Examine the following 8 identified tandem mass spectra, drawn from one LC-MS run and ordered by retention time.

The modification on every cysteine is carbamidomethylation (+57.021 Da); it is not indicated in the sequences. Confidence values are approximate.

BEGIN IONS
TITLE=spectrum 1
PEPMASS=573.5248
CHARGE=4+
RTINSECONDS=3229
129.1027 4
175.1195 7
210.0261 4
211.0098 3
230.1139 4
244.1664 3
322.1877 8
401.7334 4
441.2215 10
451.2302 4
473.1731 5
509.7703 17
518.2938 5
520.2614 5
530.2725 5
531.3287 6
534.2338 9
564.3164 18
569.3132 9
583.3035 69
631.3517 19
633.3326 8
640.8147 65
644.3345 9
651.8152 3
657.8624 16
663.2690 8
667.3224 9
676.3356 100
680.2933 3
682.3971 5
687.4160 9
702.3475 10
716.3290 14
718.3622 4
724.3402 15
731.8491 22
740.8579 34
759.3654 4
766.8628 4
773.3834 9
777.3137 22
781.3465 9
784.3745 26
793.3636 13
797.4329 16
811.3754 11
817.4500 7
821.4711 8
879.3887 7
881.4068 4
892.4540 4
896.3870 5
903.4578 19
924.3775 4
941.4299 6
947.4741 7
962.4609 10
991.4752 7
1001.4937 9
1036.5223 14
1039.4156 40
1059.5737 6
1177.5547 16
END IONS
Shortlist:
1. IAHLECSEADFSERDEVKR [near certain, 99%]
Taxon: Toxoplasma gondii
Peaks accounted for:
175.1195,y1
322.1877,b3
401.7334,y6^2
451.2302,y11^3
509.7703,y8^2
531.3287,y4
564.3164,b5
583.3035,y9^2
640.8147,y10^2
667.3224,y11-H2O^2
676.3356,y11^2
724.3402,b6
731.8491,y12-H2O^2
740.8579,y12^2
784.3745,y13^2
793.3636,b7-H2O
811.3754,b7
1001.4937,y8-NH3
Another precursor seems to contribute: RFDDENFDLKHER, charge 3, m/z 574.27; its peaks: y3 441.2215, b4 534.2338, y4 569.3132, y5 682.3971, b6 777.3137, y6 797.4329, b8 1039.4156

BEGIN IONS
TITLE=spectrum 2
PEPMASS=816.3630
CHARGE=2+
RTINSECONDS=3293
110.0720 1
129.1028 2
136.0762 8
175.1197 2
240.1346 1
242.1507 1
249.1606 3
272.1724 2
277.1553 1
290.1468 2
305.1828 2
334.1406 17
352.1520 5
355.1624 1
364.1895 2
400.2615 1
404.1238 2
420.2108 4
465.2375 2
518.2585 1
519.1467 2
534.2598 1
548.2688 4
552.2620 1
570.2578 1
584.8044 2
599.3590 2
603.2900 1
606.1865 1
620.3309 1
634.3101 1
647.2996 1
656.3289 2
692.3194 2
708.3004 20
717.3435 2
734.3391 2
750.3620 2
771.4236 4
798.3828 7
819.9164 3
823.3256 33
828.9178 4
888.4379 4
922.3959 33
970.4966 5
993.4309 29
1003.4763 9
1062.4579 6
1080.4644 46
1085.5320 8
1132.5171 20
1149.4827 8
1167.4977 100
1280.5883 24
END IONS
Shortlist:
1. STYLSSAVDCQDSAK [near certain, 99%]
Peaks accounted for:
129.1028,y1-H2O
136.0762,imm Y
249.1606,YL-CO internal
277.1553,YL internal
305.1828,y3
334.1406,b3-H2O
352.1520,b3
364.1895,YLS internal
404.1238,DCQ internal
420.2108,y4
465.2375,b4
534.2598,b5-H2O
548.2688,y5
552.2620,b5
692.3194,b7-H2O
708.3004,y6
823.3256,y7
922.3959,y8
993.4309,y9
1062.4579,y10-H2O
1080.4644,y10
1149.4827,y11-H2O
1167.4977,y11
1280.5883,y12

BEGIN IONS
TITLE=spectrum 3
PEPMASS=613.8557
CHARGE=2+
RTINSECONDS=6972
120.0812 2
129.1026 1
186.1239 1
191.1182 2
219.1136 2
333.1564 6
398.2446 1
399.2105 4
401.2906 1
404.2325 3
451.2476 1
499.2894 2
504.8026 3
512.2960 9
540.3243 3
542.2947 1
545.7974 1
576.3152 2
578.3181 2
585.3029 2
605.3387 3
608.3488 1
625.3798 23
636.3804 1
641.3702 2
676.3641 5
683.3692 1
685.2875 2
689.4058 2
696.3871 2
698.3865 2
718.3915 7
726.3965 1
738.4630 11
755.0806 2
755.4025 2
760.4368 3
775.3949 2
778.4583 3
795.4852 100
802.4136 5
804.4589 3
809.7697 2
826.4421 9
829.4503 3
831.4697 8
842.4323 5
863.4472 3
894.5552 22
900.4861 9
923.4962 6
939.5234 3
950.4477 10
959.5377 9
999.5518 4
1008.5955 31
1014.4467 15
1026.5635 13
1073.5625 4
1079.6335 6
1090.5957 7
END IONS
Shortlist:
1. FANVGILLHSR [near certain, 99%]
Peaks accounted for:
120.0812,imm F
191.1182,a2
219.1136,b2
333.1564,b3
398.2446,y7^2
399.2105,y3
504.8026,y9^2
512.2960,y4
540.3243,y10^2
585.3029,b6-NH3
605.3387,parent-NH3^2
608.3488,y5-NH3
625.3798,y5
698.3865,b7-NH3
738.4630,y6
778.4583,y7-NH3
795.4852,y7
894.5552,y8
1008.5955,y9
1079.6335,y10

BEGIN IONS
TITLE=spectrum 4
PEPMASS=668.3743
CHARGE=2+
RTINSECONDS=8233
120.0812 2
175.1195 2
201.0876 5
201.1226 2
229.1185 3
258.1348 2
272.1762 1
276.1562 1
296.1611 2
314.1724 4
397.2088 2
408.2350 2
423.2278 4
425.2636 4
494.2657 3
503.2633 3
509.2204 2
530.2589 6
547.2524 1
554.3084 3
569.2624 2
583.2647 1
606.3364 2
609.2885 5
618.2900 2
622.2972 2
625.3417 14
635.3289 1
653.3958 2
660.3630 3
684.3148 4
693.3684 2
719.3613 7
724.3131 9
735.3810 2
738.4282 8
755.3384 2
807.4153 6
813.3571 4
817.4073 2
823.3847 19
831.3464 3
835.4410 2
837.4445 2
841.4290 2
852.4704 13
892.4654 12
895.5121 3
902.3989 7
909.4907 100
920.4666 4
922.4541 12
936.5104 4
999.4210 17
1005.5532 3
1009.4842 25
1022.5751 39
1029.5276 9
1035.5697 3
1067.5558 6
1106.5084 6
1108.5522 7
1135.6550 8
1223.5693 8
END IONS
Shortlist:
1. EALIGNIAEHLR [near certain, 99%]
Taxon: Toxoplasma gondii
Peaks accounted for:
175.1195,y1
201.0876,b2
296.1611,b3-H2O
314.1724,b3
408.2350,y3-NH3
425.2636,y3
554.3084,y4
625.3417,y5
738.4282,y6
835.4410,y7-NH3
852.4704,y7
892.4654,y8-NH3
909.4907,y8
1005.5532,y9-NH3
1022.5751,y9
1135.6550,y10

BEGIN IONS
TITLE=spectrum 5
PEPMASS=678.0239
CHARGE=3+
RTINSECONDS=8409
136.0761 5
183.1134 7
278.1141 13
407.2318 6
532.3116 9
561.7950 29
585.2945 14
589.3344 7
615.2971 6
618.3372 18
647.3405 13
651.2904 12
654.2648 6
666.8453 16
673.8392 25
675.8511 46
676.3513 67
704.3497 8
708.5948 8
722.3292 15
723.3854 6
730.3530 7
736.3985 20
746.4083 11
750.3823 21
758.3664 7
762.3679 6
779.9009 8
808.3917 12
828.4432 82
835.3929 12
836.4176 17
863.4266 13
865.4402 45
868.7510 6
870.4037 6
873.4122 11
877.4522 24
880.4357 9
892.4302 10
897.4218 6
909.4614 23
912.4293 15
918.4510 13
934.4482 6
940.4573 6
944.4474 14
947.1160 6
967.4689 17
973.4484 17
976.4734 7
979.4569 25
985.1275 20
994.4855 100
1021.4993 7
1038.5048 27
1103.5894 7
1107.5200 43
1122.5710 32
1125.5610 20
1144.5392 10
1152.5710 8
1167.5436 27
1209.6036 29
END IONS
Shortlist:
1. YNVPLVHGSGVYVDLGNTK [near certain, 99%]
Taxon: Toxoplasma gondii
Peaks accounted for:
136.0761,imm Y
278.1141,b2
532.3116,y5
647.3405,y6
673.8392,y13^2
723.3854,y14^2
746.4083,y7
779.9009,y15^2
828.4432,y16^2
863.4266,b8-NH3
892.4302,y8-NH3
909.4614,y8
1152.5710,y11
1209.6036,y12

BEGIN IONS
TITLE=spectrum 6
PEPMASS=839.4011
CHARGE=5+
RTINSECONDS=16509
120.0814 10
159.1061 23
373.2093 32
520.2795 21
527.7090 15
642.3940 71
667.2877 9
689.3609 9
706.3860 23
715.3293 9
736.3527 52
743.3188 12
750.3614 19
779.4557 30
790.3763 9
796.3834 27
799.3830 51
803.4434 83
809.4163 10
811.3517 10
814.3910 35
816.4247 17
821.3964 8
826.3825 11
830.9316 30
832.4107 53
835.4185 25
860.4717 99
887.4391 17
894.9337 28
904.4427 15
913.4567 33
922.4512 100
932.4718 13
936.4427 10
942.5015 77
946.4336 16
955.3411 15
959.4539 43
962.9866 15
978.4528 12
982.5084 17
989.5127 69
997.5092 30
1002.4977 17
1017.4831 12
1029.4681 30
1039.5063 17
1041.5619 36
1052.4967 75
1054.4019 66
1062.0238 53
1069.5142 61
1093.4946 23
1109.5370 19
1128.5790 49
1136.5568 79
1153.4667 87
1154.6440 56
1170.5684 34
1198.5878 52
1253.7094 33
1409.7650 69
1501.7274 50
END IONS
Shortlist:
1. VSEEQHDNDVFNANVVSWEAFDHNPALWYHPSLVAR [very likely, 90%]
Taxon: Toxoplasma gondii
Peaks accounted for:
120.0814,imm F
527.7090,b9^2
642.3940,y6
743.3188,b13^2
779.4557,y7
799.3830,y20^3
830.9316,y14^2
832.4107,y21^3
942.5015,y8
997.5092,y17^2
1054.4019,b9
1062.0238,y18^2
1128.5790,y9
1153.4667,b10
1198.5878,y20^2
1409.7650,y12

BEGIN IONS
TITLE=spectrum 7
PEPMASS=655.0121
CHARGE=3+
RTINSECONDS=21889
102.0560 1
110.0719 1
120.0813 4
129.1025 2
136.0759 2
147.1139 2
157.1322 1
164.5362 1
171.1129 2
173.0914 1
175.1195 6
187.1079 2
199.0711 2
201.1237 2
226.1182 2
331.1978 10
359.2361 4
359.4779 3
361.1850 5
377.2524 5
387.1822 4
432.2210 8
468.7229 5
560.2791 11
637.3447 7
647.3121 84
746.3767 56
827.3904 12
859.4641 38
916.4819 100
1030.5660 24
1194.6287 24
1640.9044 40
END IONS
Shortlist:
1. FSLADLSEAIGLVSQAADR [very likely, 90%]
Taxon: Toxoplasma gondii
Peaks accounted for:
102.0560,imm E
120.0813,imm F
171.1129,IG internal
175.1195,y1
187.1079,VS internal
201.1237,SL internal
361.1850,y3
432.2210,y4
560.2791,y5
647.3121,y6
746.3767,y7
859.4641,y8
916.4819,y9

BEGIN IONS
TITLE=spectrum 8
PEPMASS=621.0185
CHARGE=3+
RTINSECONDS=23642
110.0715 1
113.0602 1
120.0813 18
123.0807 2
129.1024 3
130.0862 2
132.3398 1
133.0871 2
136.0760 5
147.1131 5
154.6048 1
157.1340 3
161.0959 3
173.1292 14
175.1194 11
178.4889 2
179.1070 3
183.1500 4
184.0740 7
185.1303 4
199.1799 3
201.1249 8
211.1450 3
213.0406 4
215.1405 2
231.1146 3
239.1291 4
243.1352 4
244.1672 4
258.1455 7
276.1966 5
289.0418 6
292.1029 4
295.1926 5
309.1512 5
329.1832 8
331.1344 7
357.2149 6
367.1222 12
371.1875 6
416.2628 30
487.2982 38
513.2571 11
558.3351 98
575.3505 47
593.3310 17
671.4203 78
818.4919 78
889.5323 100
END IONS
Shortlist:
1. SLGMAASAVALAFLAAGALR [very likely, 90%]
Taxon: Toxoplasma gondii
Peaks accounted for:
120.0813,imm F
157.1340,AL-CO internal
173.1292,a2
175.1194,y1
185.1303,AL internal
201.1249,b2
258.1455,b3
329.1832,ASAV internal
416.2628,y4
487.2982,y5
513.2571,b6-H2O
558.3351,y6
671.4203,y7
818.4919,y8
889.5323,y9

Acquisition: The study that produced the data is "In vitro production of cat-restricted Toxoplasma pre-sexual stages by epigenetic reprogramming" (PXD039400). Species in the dataset: Homo sapiens and Toxoplasma gondii RH. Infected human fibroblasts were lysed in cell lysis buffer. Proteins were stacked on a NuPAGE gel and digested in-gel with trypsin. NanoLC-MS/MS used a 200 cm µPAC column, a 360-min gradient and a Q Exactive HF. Recorded for this sample: strain: RH AP2XII-1 mAID / AP2XI-2 mAID; material: infected human foreskin fibroblast cells; genotype: AP2XII-1 and AP2XI-2 conditional double knockdown (auxin-inducible degron); treatment: indole-3-acetic acid (AP2 depletion); time: 48 h; medium: DMEM with 10% fetal bovine serum. The peptides come from proteins digested with trypsin. The mass spectrometer was Q Exactive HF.